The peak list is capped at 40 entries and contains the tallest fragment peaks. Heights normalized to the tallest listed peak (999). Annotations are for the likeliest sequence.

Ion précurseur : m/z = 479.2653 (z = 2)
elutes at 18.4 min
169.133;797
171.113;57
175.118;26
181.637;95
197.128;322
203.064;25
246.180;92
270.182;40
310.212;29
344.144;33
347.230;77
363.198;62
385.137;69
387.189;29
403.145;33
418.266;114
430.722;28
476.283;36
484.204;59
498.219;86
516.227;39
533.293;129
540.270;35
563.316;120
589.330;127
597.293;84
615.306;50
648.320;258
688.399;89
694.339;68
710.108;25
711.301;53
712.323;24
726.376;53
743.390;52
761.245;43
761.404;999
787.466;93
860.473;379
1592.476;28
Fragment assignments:
  246.180 y2
  347.230 y3
  418.266 y4
  533.293 y5
  648.320 y6
  761.404 y7
  860.473 y8
  197.128 b2
  310.212 b3
  540.270 b5
  743.390 y7-H2O
  694.339 b7-H2O
  169.133 a2
  344.144 internal IDD
  387.189 internal DATV
  403.145 internal DDAT
Peptide matches:
1. PVIDDATVK: secure
Modified residues: none; Monoisotopic mass: 956.5179 Da; Share of listed intensity explained: 71%; Backbone bonds with an ion: 7 of 8; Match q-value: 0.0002; From protein: Outer spore wall assembly protein SHE10 (SHE10, P53075); Observed mass: 956.516 Da; Order taken from the database: V8-K9

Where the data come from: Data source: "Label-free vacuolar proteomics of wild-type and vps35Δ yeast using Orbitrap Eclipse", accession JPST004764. The sample was obtained from Saccharomyces cerevisiae. The sample: strain: BY4741; material: isolated vacuoles; genotype: vps35 deletion; time: stationary phase. The protease used was trypsin. Setup: Orbitrap Eclipse, HCD.